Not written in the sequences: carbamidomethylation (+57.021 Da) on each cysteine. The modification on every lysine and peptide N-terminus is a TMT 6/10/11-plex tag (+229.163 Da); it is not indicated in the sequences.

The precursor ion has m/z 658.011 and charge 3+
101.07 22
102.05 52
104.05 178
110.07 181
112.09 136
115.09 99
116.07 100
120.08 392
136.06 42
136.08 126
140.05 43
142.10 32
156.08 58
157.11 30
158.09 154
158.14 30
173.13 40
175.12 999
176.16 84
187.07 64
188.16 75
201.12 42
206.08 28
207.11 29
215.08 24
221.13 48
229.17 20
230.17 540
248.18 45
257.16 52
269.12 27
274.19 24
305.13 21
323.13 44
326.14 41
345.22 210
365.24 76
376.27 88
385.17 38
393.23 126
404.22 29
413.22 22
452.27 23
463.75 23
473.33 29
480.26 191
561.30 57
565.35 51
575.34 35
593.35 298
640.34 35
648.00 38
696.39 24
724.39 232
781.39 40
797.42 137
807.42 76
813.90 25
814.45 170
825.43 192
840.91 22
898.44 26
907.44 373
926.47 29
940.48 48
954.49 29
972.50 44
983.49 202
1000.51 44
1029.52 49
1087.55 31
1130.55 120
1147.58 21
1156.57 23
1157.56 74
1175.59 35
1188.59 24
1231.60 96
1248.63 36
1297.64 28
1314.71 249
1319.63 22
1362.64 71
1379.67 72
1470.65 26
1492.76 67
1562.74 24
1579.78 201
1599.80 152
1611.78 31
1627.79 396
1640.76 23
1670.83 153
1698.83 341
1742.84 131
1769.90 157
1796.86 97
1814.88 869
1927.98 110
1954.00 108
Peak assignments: 175.12 (y1) | 274.19 (y2) | 345.22 (y3) | 561.30 (y5) | 814.45 (y7) | 1000.51 (y9) | 1147.58 (y10) | 1248.63 (y11) | 1379.67 (y12) | 1492.76 (y13) | 1579.78 (y14) | 393.23 (b1) | 480.26 (b2) | 593.35 (b3) | 724.39 (b4) | 825.43 (b5) | 972.50 (b6) | 1029.52 (b7) | 1627.79 (b12) | 1698.83 (b13) | 157.11 (y1-18) | 158.09 (y1-17) | 257.16 (y2-17) | 640.34 (y6-18) | 797.42 (y7-17) | 926.47 (y8-17) | 983.49 (y9-17) | 1130.55 (y10-17) | 1231.60 (y11-17) | 1362.64 (y12-17) | 781.39 (y14-18^2+) | 575.34 (b3-18) | 807.42 (b5-18) | 954.49 (b6-18) | 1297.64 (b9-17) | 840.91 (b13-18^2+) | 365.24 (a1) | 452.27 (a2) | 565.35 (a3) | 696.39 (a4) | 1599.80 (a12) | 1670.83 (a13) | 173.13 (internal SI-28) | 187.07 (internal GE) | 201.12 (internal SI) | 385.17 (internal PSEA) | 102.05 (imm(E)) | 104.05 (imm(M)) | 112.09 (imm(R-17)) | 120.08 (imm(F)) | 136.08 (imm(Y)) | 230.17 (intact tag)
Match: YSIMTFGERPSEAVR
Certainty: confident
Mods: only the fixed ones
Molecular formula: C84[13C]4H139N22[15N]O26S
Theoretical neutral mass: 1971.0087 Da
Bond coverage: 12 of 14
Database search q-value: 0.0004
Protein match: VWFA domain-containing protein (NEMVEDRAFT_v1g207953, A7S7E3)
Species: Nematostella vectensis

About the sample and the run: The sample comes from Nematostella vectensis. The proteins had been digested by trypsin. Instrument used: Q Exactive.